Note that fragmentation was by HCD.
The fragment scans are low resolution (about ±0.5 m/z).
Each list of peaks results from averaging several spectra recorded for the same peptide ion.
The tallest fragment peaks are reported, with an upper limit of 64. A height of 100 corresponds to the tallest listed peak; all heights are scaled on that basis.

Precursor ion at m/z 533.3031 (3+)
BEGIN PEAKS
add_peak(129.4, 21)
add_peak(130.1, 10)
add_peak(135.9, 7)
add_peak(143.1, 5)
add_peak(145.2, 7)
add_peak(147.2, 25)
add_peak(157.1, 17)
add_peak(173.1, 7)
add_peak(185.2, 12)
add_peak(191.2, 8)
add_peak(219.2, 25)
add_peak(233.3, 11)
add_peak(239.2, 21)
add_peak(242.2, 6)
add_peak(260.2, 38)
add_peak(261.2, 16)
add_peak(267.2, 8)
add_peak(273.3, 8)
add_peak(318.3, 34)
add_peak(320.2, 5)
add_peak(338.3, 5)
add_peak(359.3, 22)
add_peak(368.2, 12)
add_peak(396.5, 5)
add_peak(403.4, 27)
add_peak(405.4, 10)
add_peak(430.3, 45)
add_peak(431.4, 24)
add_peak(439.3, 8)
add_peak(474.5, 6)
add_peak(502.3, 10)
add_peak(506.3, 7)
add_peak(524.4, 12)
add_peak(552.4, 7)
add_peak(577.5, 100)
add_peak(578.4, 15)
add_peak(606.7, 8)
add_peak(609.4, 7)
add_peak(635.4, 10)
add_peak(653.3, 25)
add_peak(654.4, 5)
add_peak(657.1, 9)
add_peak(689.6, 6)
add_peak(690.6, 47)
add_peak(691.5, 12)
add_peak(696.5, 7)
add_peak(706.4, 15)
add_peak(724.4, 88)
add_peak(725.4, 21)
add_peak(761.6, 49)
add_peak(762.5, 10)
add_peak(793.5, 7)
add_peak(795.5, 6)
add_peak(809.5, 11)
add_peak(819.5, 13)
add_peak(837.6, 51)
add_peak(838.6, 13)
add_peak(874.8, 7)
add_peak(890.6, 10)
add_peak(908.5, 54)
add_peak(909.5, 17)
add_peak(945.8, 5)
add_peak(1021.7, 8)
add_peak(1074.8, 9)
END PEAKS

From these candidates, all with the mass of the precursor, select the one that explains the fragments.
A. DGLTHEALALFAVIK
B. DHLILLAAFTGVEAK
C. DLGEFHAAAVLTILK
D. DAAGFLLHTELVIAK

Best fit: A

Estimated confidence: almost certain, 99%
Ion assignments: 145.2: a2; 147.2: y1; 173.1: b2; 242.2: y2-H2O; 260.2: y2; 359.3: y3; 430.3: y4; 502.3: b10-H2O^2+; 506.3: b5-H2O; 524.4: b5; 577.5: y5; 578.4: y5 isotope; 606.7: y11^2+; 653.3: b6; 654.4: b6 isotope; 657.1: y12^2+; 690.6: y6; 691.5: y6 isotope; 706.4: b7-H2O; 724.4: b7; 725.4: b7 isotope; 761.6: y7; 762.5: y7 isotope; 837.6: b8; 838.6: b8 isotope; 874.8: y8; 908.5: b9; 909.5: b9 isotope; 1021.7: b10; 1074.8: y10